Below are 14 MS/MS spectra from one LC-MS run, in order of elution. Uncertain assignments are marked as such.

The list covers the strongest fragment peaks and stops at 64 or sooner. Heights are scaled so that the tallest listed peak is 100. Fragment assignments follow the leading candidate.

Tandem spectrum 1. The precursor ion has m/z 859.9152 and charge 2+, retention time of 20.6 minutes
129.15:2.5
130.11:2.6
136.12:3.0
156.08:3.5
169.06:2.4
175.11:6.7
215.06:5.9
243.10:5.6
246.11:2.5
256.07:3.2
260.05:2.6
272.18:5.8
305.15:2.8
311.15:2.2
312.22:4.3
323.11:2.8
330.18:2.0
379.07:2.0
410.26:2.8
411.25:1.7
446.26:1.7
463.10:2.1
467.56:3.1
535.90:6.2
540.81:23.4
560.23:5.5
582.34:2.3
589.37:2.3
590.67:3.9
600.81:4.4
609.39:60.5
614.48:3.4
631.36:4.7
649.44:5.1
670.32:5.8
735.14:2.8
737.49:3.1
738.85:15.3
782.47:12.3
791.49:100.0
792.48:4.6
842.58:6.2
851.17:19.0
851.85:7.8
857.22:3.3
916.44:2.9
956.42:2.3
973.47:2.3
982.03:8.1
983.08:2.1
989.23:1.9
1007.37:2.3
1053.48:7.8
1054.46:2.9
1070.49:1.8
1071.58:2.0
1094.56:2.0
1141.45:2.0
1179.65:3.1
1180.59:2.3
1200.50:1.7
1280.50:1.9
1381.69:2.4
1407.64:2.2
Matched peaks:
- 156.08: y(1) +H
- 973.47: y(7)
- 535.90: y(8)++ +P
- 609.39: y(9)++ +F
- 738.85: y(12)++ +SGD
- 243.10: b(2) +IE
- 330.18: b(3) +S
- 1407.64: b(12)
- 782.47: b(13)++ +R
- 956.42: y(7)-NH3
- 1053.48: y(8)-NH3
- 1071.58: b(10)-NH3
- 215.06: a(2)
- 851.17: precursor-H2O++
- 136.12: imm. Y
- 1054.46: y(8)-NH3 isotope
Suggested sequence: IESGDFPVNEYRRH
P(correct): 99%
Not ruled out: n/a

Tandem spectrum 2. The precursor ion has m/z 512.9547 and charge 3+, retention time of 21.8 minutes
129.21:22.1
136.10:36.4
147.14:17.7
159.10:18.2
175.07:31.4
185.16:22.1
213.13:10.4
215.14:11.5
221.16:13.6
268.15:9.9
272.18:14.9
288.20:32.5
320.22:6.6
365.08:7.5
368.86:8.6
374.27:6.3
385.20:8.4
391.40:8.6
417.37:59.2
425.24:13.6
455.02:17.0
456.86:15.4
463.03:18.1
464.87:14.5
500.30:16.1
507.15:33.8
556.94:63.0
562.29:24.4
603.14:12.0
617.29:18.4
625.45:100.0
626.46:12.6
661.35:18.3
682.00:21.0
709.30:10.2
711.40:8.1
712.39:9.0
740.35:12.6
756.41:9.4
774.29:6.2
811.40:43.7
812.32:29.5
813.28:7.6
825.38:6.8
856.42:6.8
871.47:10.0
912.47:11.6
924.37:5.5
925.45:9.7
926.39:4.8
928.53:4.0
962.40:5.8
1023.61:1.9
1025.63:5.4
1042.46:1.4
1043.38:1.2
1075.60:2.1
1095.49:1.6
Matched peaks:
- 756.41: y(6)
- 912.47: y(7) +R
- 456.86: y(7)++
- 556.94: y(9)++ +VT
- 425.24: b(4)
- 213.13: b(4)++
- 391.40: b(7)++ +VTR
- 1023.61: b(9) +LE
- 374.27: b(10)+++ +P
- 147.14: a(2)
- 175.07: b(2) or y(1)
- 288.20: y(2) or b(3)
- 455.02: y(11)+++ or b(12)+++
- 682.00: b(12)++ or y(11)++
Suggested sequence: SSIHVTRLEPELR
P(correct): 99%
Not ruled out: n/a

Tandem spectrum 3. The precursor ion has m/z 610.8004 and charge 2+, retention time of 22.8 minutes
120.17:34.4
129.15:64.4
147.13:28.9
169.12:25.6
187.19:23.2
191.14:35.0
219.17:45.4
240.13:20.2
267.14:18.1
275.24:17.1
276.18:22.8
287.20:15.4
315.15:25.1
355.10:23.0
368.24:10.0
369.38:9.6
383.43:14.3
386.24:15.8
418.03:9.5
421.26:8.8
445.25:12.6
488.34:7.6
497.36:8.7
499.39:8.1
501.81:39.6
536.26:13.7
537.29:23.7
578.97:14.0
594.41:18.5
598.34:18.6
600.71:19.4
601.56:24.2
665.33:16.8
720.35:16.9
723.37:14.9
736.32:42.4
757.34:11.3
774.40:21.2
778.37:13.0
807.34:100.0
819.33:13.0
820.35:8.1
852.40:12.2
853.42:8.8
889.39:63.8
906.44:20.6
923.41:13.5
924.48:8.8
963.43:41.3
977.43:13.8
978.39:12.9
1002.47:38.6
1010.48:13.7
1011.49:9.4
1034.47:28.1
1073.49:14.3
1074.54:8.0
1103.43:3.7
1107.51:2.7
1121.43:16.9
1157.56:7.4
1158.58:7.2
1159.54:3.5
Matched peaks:
- 536.26: y(4)
- 665.33: y(5) +E
- 736.32: y(6) +A
- 807.34: y(7) +A
- 906.44: y(8) +V
- 963.43: y(9) +G
- 1034.47: y(10) +A
- 1121.43: y(11) +S
- 187.19: b(2) +VS
- 315.15: b(4) +AG
- 1103.43: y(11)-H2O
- 169.12: b(2)-H2O
- 240.13: b(3)-H2O
- 287.20: a(4)
- 386.24: a(5)
- 889.39: y(8)-NH3 or a(10)
Suggested sequence: VSAGVAAEMTER
P(correct): 99%
Not ruled out: n/a

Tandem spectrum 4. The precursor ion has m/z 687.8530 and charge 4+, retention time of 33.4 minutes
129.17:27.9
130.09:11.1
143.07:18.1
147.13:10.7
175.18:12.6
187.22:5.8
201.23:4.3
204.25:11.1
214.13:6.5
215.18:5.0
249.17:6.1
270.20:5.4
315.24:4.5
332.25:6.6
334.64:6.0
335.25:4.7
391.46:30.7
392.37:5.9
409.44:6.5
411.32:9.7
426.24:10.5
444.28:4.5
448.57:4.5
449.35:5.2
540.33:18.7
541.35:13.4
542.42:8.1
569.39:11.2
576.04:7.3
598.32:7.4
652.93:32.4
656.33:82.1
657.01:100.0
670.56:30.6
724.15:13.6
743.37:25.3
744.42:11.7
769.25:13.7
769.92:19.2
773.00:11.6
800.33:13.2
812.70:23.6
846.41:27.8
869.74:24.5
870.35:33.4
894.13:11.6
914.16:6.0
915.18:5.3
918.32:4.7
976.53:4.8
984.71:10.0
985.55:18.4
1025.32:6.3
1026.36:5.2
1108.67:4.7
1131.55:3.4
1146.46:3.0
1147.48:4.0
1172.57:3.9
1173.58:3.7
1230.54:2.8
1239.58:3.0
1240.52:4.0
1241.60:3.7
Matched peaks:
- 175.18: y(1) +R
- 411.32: y(3) +HV
- 540.33: y(4) +E
- 391.46: y(6)++ +IK
- 1239.58: y(10)
- 869.74: y(22)+++
- 143.07: b(2) +AA
- 214.13: b(3) +A
- 315.24: b(4) +T
- 444.28: b(5) +E
- 984.71: b(18)++
- 657.01: b(18)+++
- 426.24: b(5)-H2O
- 769.25: y(19)+++ or y(13)-H2O++
Suggested sequence: AAATEHSQRELDTVTLEDIKEHVR
P(correct): 99%
Not ruled out: n/a

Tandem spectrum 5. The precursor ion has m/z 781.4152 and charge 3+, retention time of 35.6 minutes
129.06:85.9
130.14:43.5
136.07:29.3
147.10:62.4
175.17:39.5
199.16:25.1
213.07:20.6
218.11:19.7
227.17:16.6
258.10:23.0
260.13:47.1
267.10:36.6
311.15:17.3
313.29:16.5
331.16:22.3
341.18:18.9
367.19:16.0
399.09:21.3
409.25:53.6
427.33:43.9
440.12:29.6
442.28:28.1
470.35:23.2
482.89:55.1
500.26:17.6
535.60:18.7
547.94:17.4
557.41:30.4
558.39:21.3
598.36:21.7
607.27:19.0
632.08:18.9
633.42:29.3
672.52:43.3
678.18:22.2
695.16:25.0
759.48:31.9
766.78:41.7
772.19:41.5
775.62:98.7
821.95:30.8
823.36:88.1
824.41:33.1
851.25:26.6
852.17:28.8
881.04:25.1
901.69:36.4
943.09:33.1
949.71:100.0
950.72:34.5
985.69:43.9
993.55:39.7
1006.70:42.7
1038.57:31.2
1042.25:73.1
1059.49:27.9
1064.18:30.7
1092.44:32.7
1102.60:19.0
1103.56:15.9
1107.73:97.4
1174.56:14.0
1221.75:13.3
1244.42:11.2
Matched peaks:
- 147.10: y(1) +K
- 260.13: y(2) +L
- 672.52: y(13)++
- 949.71: y(18)++
- 633.42: y(18)+++
- 1006.70: y(19)++ +N
- 1064.18: y(20)++ +D
- 1107.73: y(21)++ +S
- 331.16: b(3) +KSD
- 500.26: b(9)++
- 607.27: b(11)++ +DV
- 772.19: b(15)++
- 821.95: b(16)++ +V
- 1042.25: b(20)++
- 695.16: b(20)+++
- 129.06: y(1)-H2O
- 199.16: b(2)-NH3
- 598.36: b(11)-H2O++
- 985.69: b(19)++ or y(9)
- 775.62: precursor-H2O+++
Suggested sequence: KSDNPSITRDVSGEGVQQALLK
P(correct): 99%
Not ruled out: n/a

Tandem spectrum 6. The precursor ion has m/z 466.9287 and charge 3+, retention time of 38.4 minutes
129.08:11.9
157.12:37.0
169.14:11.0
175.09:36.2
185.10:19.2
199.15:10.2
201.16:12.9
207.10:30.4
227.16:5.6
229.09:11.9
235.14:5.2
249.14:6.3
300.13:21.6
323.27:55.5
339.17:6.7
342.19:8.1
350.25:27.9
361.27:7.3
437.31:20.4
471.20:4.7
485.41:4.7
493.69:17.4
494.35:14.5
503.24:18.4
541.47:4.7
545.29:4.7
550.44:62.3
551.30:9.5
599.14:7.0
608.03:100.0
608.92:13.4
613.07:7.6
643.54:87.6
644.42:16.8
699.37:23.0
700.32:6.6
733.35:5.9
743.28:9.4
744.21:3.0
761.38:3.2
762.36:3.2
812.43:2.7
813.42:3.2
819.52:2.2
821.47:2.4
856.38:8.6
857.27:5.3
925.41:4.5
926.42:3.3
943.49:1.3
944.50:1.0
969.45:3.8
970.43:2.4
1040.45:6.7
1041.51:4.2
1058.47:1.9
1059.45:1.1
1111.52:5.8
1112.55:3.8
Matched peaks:
- 175.09: y(1) +R
- 699.37: y(6)
- 350.25: y(6)++
- 550.44: y(10)++
- 599.14: b(6)
- 813.42: b(8) +TL
- 613.07: b(12)++
- 157.12: y(1)-H2O
- 229.09: y(2)-NH3
- 185.10: a(2)
Suggested sequence: DPSAIDTLLRAAR
P(correct): 60%
Not ruled out: n/a

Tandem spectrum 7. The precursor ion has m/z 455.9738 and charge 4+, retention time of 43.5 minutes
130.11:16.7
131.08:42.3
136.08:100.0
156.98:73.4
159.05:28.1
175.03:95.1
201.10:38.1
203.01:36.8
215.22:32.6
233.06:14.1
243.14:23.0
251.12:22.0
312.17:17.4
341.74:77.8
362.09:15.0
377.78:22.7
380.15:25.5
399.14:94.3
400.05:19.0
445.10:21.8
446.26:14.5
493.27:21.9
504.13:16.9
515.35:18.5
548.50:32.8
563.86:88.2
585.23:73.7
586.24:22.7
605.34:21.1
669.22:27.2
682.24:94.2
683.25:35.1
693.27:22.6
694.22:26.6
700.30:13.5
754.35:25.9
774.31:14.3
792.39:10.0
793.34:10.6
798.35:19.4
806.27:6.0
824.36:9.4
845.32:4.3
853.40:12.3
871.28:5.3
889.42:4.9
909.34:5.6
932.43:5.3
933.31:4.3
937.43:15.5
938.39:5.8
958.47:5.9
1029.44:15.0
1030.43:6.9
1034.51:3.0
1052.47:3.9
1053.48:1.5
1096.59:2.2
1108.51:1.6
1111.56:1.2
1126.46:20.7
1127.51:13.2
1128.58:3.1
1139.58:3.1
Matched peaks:
- 175.03: y(1) +R
- 694.22: y(6)
- 136.08: b(2)++ +RL
- 399.14: b(3) +E
- 798.35: b(6) +RQD
- 156.98: y(1)-H2O
- 909.34: b(7)-H2O
- 400.05: b(3) isotope
Suggested sequence: RLERQDELSSSEESR
P(correct): 80%
Not ruled out: n/a

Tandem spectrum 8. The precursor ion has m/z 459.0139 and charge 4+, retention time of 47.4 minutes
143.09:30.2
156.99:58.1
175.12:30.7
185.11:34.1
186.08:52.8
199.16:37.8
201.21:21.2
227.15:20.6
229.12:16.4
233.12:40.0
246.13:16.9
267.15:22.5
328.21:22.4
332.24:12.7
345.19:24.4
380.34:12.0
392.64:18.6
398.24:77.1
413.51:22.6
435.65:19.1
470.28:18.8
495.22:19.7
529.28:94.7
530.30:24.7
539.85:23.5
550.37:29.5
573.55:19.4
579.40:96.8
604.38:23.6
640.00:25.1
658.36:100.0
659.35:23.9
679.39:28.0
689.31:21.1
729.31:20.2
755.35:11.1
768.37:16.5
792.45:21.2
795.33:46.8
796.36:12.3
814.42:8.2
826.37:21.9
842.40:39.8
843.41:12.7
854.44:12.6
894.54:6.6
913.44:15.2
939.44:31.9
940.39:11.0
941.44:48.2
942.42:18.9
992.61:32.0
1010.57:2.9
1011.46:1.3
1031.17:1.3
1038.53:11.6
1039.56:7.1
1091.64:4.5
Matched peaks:
- 175.12: y(1) +R
- 246.13: y(2) +A
- 345.19: y(3) +V
- 529.28: y(5) +AL
- 658.36: y(6) +E
- 795.33: y(7) +H
- 398.24: y(7)++
- 894.54: y(8) +V
- 539.85: y(10)++ +AL
- 640.00: y(12)++ +EA
- 227.15: b(2) +(ac)-PS
- 755.35: b(7)
- 826.37: b(8) +A
- 939.44: b(9) +L
- 470.28: b(9)++
- 1038.53: b(10) +V
- 392.64: b(11)+++ +H
- 435.65: b(12)+++ +E
- 156.99: y(1)-H2O
- 229.12: y(2)-NH3
- 328.21: y(3)-NH3
- 495.22: y(9)-H2O++
- 579.40: b(11)-H2O++
- 679.39: b(13)-H2O++
- 199.16: a(2)
- 1010.57: a(10)
- 530.30: y(5) isotope
- 659.35: y(6) isotope
- 796.36: y(7) isotope
- 940.39: b(9) isotope
- 1039.56: b(10) isotope
Suggested sequence: (ac)-PSLSKEAALVHEALVAR
P(correct): 85%
Not ruled out: n/a

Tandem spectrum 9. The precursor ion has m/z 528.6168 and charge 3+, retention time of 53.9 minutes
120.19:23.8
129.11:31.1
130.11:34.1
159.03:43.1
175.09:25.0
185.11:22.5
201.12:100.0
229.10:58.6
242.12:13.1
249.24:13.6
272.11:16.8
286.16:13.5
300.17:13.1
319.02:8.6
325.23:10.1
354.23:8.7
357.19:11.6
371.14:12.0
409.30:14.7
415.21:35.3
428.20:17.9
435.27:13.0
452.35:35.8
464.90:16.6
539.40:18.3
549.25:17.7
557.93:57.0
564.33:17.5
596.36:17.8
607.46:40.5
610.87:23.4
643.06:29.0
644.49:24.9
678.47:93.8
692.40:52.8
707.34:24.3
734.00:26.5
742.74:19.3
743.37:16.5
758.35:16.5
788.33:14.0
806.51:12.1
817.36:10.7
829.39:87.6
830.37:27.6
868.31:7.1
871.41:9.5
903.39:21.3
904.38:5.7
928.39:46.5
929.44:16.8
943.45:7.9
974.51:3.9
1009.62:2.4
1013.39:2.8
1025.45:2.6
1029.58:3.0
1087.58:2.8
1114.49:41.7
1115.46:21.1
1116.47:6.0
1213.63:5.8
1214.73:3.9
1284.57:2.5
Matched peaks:
- 435.27: y(3) +RIF
- 564.33: y(4) +E
- 692.40: y(5) +Q
- 829.39: y(6) +H
- 415.21: y(6)++
- 928.39: y(7) +V
- 464.90: y(7)++
- 1114.49: y(8) +W
- 557.93: y(8)++
- 1213.63: y(9) +V
- 607.46: y(9)++
- 1284.57: y(10) +A
- 643.06: y(10)++
- 678.47: y(11)++ +A
- 742.74: y(12)++ +E
- 229.10: b(2) +VE
- 300.17: b(3) +A
- 371.14: b(4) +A
- 734.00: y(12)-H2O++
- 644.49: b(11)-H2O++
- 201.12: a(2)
- 272.11: a(3)
- 120.19: imm. F
- 159.03: imm. W
- 830.37: y(6) isotope
- 929.44: y(7) isotope
- 1115.46: y(8) isotope
- 1214.73: y(9) isotope
Suggested sequence: VEAAVWVHQERIF
P(correct): 99%
Not ruled out: n/a

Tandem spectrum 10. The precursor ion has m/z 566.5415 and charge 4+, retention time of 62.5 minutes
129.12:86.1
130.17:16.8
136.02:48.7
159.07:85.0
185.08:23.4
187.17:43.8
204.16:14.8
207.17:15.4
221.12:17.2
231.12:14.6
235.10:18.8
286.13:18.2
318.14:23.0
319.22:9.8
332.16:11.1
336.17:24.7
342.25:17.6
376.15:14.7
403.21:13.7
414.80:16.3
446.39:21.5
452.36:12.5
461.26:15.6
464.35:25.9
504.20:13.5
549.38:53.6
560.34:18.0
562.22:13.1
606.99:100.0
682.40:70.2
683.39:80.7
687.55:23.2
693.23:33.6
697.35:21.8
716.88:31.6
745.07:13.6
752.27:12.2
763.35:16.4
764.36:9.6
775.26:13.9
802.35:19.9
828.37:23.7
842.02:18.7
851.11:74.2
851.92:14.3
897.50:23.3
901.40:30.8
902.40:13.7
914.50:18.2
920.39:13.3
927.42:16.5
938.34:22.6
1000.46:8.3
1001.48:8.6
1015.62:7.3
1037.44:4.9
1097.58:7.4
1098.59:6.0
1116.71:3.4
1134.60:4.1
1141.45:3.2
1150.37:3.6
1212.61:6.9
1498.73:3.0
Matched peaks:
- 204.16: y(2) +GK
- 332.16: y(3) +K
- 461.26: y(4) +E
- 231.12: y(4)++
- 560.34: y(5) +V
- 697.35: y(6) +H
- 828.37: y(7) +M
- 414.80: y(7)++
- 927.42: y(8) +V
- 464.35: y(8)++
- 1097.58: y(10) +GL
- 549.38: y(10)++
- 1212.61: y(11) +D
- 606.99: y(11)++
- 745.07: y(13)++ +YL
- 802.35: y(14)++ +D
- 851.11: y(15)++ +P
- 693.23: y(18)+++ +TFK
- 716.88: y(19)+++ +A
- 187.17: b(2) +DA
- 775.26: b(7)
- 938.34: b(8) +Y
- 129.12: y(1)-H2O
- 842.02: y(15)-H2O++
- 920.39: b(8)-H2O
- 159.07: a(2)
- 562.22: precursor-H2O++++
- 136.02: imm. Y
- 1098.59: y(10) isotope
Suggested sequence: DATFKPDYLDGLVMHVEKGK
P(correct): 99%
Not ruled out: n/a

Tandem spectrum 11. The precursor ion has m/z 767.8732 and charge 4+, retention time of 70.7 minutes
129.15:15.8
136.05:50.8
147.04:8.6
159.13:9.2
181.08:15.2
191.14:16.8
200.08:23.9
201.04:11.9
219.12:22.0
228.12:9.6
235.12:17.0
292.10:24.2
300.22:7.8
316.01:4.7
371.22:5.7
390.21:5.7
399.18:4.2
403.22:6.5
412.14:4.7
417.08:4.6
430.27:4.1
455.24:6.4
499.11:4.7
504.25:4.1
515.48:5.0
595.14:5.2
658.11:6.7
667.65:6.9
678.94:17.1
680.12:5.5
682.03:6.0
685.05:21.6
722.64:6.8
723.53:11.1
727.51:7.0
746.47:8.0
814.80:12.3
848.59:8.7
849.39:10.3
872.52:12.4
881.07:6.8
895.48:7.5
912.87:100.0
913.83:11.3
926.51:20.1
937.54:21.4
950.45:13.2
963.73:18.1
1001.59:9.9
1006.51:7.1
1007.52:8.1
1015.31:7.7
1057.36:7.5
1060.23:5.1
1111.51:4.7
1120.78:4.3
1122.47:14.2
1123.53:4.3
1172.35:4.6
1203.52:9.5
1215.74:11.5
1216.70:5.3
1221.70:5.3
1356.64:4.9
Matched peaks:
- 147.04: y(1) +K
- 390.21: y(3) +RS
- 895.48: y(7)
- 1111.51: y(9) +DT
- 937.54: y(16)++
- 1001.59: y(17)++ +K
- 1122.47: y(19)++ +LE
- 1172.35: y(20)++ +V
- 1215.74: y(21)++ +S
- 848.59: y(22)+++ +L
- 872.52: y(23)+++ +A
- 926.51: y(24)+++ +Y
- 292.10: b(2) +YQ
- 455.24: b(3) +Y
- 228.12: b(3)++
- 129.15: y(1)-H2O
- 136.05: imm. Y
Suggested sequence: YQYALSVLEKPMDFTGNDTYNLDRSK
P(correct): 99%
Not ruled out: n/a

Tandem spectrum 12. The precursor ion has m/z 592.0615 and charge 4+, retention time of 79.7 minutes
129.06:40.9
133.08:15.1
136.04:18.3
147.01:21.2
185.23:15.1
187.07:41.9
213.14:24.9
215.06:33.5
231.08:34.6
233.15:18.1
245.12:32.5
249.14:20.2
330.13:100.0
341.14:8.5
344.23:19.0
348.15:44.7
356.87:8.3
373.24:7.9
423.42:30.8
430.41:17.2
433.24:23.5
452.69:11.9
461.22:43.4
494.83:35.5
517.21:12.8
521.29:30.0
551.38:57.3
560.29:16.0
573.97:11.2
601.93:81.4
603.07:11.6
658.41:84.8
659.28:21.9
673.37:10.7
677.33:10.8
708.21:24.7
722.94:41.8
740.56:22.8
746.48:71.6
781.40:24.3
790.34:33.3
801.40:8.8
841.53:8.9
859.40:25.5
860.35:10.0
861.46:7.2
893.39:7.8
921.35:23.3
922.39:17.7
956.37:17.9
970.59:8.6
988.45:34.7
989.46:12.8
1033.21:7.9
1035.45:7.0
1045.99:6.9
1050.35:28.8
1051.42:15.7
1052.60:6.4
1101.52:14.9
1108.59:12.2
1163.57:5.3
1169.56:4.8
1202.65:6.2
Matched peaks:
- 147.01: y(1) +K
- 560.29: y(5)
- 859.40: y(8) +EAV
- 430.41: y(8)++
- 988.45: y(9) +E
- 494.83: y(9)++
- 1101.52: y(10) +L
- 551.38: y(10)++
- 1202.65: y(11) +T
- 601.93: y(11)++
- 658.41: y(12)++ +L
- 722.94: y(13)++ +E
- 708.21: y(18)+++
- 746.48: y(19)+++ +D
- 790.34: b(7)
- 921.35: b(8) +M
- 461.22: b(8)++
- 1050.35: b(9) +E
- 1163.57: b(10) +L
- 231.08: y(2)-NH3
- 893.39: a(8)
- 129.06: b(2) or y(1)-H2O
- 330.13: y(6)++ or y(3)-NH3
- 740.56: b(20)+++ or y(19)-H2O+++
- 136.04: imm. Y
- 860.35: y(8) isotope
- 989.46: y(9) isotope
- 1051.42: b(9) isotope
Suggested sequence: GADLRYNMELTLEEAVRGVTK
P(correct): 99%
Not ruled out: n/a

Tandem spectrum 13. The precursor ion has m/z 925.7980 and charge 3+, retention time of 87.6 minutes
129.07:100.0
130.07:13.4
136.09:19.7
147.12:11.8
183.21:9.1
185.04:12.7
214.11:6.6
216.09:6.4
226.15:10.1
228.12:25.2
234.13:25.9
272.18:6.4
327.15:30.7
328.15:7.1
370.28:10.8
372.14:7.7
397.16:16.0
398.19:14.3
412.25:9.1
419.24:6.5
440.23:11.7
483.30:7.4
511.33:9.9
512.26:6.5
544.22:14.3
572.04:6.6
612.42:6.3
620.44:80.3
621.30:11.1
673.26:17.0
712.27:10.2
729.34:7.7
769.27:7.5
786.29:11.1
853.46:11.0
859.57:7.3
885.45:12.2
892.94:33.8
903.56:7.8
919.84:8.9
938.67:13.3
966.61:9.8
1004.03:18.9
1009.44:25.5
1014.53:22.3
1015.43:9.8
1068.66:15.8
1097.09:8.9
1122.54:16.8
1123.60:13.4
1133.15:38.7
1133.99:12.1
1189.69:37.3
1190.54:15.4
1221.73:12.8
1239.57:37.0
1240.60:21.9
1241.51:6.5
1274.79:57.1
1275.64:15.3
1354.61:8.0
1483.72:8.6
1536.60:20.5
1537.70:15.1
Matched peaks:
- 147.12: y(1) +K
- 234.13: y(2) +S
- 397.16: y(3) +Y
- 544.22: y(4) +F
- 673.26: y(5) +E
- 786.29: y(6) +I
- 885.45: y(7) +V
- 1014.53: y(8) +E
- 572.04: y(9)++ +K
- 1239.57: y(10) +P
- 620.44: y(10)++
- 1354.61: y(11) +D
- 1483.72: y(12) +E
- 859.57: y(14)++ +AY
- 938.67: y(16)++ +AS
- 1004.03: y(17)++ +M
- 1068.66: y(18)++ +E
- 1133.15: y(19)++ +E
- 1189.69: y(20)++ +I
- 1274.79: y(22)++ +GL
- 892.94: y(23)+++ +K
- 228.12: b(2) +VK
- 511.33: b(5) +GLI
- 1536.60: b(14)
- 129.07: y(1)-H2O
- 216.09: y(2)-H2O
- 483.30: a(5)
- 612.42: a(6)
- 919.84: precursor-H2O+++
- 136.09: imm. Y
- 1015.43: y(8) isotope
- 1240.60: y(10) isotope
- 1537.70: b(14) isotope
Suggested sequence: VKGLIEEMASAYEDPKEVIEFYSK
P(correct): 99%
Not ruled out: n/a

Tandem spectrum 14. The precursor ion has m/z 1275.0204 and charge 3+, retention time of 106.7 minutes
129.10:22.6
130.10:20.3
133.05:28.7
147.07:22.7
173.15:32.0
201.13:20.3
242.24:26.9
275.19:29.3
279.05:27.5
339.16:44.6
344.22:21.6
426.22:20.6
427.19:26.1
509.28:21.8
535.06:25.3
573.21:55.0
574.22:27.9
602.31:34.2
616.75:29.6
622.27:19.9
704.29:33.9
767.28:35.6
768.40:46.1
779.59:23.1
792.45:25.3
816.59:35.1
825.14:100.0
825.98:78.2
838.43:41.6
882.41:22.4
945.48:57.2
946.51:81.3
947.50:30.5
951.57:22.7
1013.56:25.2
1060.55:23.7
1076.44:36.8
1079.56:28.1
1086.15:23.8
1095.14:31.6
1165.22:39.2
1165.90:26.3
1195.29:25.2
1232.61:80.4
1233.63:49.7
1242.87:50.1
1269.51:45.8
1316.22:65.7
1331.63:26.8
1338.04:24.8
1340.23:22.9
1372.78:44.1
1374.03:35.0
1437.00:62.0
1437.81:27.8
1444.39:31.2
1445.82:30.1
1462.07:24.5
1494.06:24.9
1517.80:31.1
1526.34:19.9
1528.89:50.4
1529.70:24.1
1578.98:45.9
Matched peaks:
- 147.07: y(1) +K
- 275.19: y(2) +Q
- 602.31: y(5) +PMV
- 1232.61: y(11)
- 616.75: y(11)++
- 1331.63: y(12) +V
- 779.59: y(14)++ +IL
- 1372.78: y(26)++
- 1437.00: y(27)++ +Q
- 1528.89: y(29)++ +AL
- 1165.22: y(33)+++
- 201.13: b(2) +SI
- 427.19: b(4) +EP
- 767.28: b(7) +LKV
- 838.43: b(8) +A
- 951.57: b(9) +L
- 1079.56: b(10) +Q
- 129.10: y(1)-H2O
- 173.15: a(2)
- 1233.63: y(11) isotope
Suggested sequence: SIEPLKVALQDAGLSVSDIDDVILVGGQTRMPMVQK
P(correct): 90%
Not ruled out: n/a

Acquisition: Digestion was done with trypsin. The measurements used Orbitrap Fusion as the mass spectrometer and HCD for fragmentation. Fragments were measured at unit resolution, so match them within 0.5 m/z.